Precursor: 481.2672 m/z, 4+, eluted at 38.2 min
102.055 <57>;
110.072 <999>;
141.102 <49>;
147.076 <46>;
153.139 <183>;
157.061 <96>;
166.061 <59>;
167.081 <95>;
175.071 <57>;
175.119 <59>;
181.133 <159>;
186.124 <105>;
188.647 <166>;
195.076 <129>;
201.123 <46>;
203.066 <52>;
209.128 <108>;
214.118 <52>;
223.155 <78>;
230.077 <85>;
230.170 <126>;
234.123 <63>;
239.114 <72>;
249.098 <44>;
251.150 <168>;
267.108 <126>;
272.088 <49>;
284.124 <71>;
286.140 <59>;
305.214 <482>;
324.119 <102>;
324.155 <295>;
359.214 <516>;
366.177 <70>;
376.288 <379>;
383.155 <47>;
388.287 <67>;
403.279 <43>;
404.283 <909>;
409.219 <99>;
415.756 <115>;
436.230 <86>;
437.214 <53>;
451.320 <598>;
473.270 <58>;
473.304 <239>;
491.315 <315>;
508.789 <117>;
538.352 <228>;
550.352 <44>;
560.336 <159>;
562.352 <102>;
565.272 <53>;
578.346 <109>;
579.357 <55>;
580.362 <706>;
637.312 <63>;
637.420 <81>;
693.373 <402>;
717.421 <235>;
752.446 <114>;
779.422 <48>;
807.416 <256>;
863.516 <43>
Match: [+304.2071]-VSSDNVADLHEK[+304.2071]
Assignment confidence: near certain, 99%
PTMs: a TMTpro tag on the N-terminus and a TMTpro tag on K12 | Bond coverage: 11 of 11 | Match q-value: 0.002 | Protein's organism: Homo sapiens | Observed mass: 1921.040 Da | Order not shown by the fragments: none
Marked peaks: 102.055 E immonium, 110.072 H immonium, 147.076 int. SS-CO, 157.061 int. SS-H2O, 175.071 int. SS, 186.124 int. NV-CO, 203.066 int. SD, 214.118 int. NV, 223.155 int. LH-CO, 230.077 int. DN, 239.114 int. HE-CO, 249.098 int. HE-H2O, 251.150 int. LH, 267.108 int. HE, 286.140 int. VAD, 305.214 cleaved tag, 359.214 y3++, 366.177 int. DLH, 376.288 a1, 404.283 b1, 415.756 y4++, 437.214 int. ADLH, 451.320 y1, 473.270 y5++, 473.304 b2-H2O, 491.315 b2, 508.789 y6++, 550.352 a3, 560.336 b3-H2O, 562.352 y2-H2O, 578.346 b3, 580.362 y2, 693.373 b4, 717.421 y3, 779.422 a5, 807.416 b5

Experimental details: Sample organism: Homo sapiens. Experimental condition: strain: PC3; fraction: 5. Digestion: trypsin. Instrument and fragmentation method: Q Exactive, HCD.